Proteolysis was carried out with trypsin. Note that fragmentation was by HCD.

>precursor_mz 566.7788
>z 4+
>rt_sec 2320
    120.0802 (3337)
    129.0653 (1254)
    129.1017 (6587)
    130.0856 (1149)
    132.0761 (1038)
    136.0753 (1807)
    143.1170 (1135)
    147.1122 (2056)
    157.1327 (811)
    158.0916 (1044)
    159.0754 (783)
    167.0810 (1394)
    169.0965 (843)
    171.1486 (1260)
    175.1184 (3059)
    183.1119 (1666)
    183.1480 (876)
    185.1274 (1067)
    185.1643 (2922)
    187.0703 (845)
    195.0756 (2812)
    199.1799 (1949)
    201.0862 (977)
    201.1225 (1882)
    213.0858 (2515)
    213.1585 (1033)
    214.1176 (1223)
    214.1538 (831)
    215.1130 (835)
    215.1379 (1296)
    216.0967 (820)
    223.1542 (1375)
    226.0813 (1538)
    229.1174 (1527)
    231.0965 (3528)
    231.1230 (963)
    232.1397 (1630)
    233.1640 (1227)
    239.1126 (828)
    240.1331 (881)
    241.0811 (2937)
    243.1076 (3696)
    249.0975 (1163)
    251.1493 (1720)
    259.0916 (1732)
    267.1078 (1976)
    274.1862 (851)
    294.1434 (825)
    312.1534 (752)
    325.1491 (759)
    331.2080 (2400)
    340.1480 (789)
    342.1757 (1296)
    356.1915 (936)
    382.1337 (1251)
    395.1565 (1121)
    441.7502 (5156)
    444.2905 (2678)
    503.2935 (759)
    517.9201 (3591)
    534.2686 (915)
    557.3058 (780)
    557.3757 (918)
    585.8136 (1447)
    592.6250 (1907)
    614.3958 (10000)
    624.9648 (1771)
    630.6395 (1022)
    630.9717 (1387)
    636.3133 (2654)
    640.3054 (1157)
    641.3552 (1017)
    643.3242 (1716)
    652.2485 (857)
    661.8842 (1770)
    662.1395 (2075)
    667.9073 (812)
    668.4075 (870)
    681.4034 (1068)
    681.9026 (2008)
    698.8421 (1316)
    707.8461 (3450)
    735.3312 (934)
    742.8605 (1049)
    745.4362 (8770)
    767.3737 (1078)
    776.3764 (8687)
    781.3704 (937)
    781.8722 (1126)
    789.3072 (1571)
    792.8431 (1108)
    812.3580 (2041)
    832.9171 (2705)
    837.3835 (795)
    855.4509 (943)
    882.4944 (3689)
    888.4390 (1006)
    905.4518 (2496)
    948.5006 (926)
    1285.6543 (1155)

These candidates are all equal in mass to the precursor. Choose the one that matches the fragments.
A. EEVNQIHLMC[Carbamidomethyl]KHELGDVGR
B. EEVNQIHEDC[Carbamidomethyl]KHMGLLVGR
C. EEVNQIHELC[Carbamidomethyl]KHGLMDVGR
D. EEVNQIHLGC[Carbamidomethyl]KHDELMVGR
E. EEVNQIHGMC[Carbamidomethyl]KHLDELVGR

Candidate B: EEVNQIHEDC[Carbamidomethyl]KHMGLLVGR.

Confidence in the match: 99%
Ions assigned:
* 158.0916 = y(1)-17
* 175.1184 = y(1)
* 185.1643 = internal LV-28
* 201.1225 = internal EV-28
* 213.1585 = internal LV
* 214.1176 = internal VN
* 215.1130 = y(2)-17
* 223.1542 = internal IH-28
* 229.1174 = internal EV
* 231.0965 = a(2)
* 232.1397 = y(2)
* 239.1126 = internal HE-28
* 241.0811 = b(2)-18
* 243.1076 = internal NQ
* 249.0975 = internal HE-18
* 251.1493 = internal IH
* 259.0916 = b(2)
* 267.1078 = internal HE
* 331.2080 = y(3)
* 340.1480 = b(3)-18
* 342.1757 = internal VNQ
* 356.1915 = internal NQI
* 382.1337 = internal HED
* 441.7502 = y(8)(2+)
* 444.2905 = y(4)
* 517.9201 = y(13)(3+)
* 557.3757 = y(5)
* 585.8136 = y(10)(2+)
* 614.3958 = y(6)
* 636.3133 = y(16)(3+)
* 643.3242 = y(11)(2+)
* 698.8421 = y(12)-18(2+)
* 707.8461 = y(12)(2+)
* 745.4362 = y(7)
* 767.3737 = y(13)-18(2+)
* 776.3764 = y(13)(2+)
* 832.9171 = y(14)(2+)
* 882.4944 = y(8)
* 888.4390 = y(15)-17(2+)
* 1285.6543 = y(11)